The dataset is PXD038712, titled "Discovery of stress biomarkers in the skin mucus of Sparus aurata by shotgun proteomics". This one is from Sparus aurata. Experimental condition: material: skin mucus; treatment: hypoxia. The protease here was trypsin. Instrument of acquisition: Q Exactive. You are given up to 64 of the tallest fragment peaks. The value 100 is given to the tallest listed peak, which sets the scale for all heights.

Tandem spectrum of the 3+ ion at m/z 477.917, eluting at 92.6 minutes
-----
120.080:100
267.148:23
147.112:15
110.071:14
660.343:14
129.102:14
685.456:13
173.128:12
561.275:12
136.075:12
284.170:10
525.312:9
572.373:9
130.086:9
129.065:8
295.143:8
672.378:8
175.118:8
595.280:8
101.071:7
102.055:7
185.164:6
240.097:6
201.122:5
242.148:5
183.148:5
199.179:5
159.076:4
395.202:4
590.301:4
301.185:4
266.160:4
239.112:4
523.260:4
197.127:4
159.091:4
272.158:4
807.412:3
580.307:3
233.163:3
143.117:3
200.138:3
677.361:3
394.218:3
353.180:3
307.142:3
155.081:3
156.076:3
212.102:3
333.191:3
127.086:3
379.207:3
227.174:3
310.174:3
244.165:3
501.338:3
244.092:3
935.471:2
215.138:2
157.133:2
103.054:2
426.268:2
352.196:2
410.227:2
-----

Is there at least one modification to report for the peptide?
No, nothing to report.

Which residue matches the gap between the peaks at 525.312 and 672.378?
The gap comes to 147.066. The residue that fits is phenylalanine (F), residue mass 147.068.

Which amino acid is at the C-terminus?
Lysine, symbol K.

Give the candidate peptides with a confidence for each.
#1 QQLQDFFLQHK | 99%

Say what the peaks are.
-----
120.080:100 immonium F
267.148:23 internal FF-CO
147.112:15 y1
110.071:14 immonium H
660.343:14 n/a
129.102:14 y1-H2O
685.456:13 n/a
173.128:12 n/a
561.275:12 n/a
136.075:12 n/a
284.170:10 y2
525.312:9 y4
572.373:9 n/a
130.086:9 y1-NH3
129.065:8 n/a
295.143:8 internal FF
672.378:8 y5
175.118:8 n/a
595.280:8 b5-H2O
101.071:7 a1
102.055:7 n/a
185.164:6 n/a
240.097:6 b2-NH3
201.122:5 n/a
242.148:5 internal QL
183.148:5 n/a
199.179:5 n/a
159.076:4 n/a
395.202:4 y3-NH3
590.301:4 n/a
301.185:4 n/a
266.160:4 y2-H2O
239.112:4 b2-H2O
523.260:4 y8-NH3++
197.127:4 n/a
159.091:4 n/a
272.158:4 n/a
807.412:3 n/a
580.307:3 n/a
233.163:3 n/a
143.117:3 n/a
200.138:3 n/a
677.361:3 n/a
394.218:3 y3-H2O
353.180:3 b3-NH3
307.142:3 n/a
155.081:3 n/a
156.076:3 n/a
212.102:3 n/a
333.191:3 n/a
127.086:3 n/a
379.207:3 internal LQH
227.174:3 n/a
310.174:3 n/a
244.165:3 n/a
501.338:3 n/a
244.092:3 internal QD
935.471:2 n/a
215.138:2 n/a
157.133:2 n/a
103.054:2 n/a
426.268:2 n/a
352.196:2 b3-H2O
410.227:2 y6++
-----
Likely co-fragmented peptide: TGILALQIK, charge 2, m/z 478.81; its peaks: b2 159.08, b3 272.16, y4 501.34, y5 572.37, y6 685.46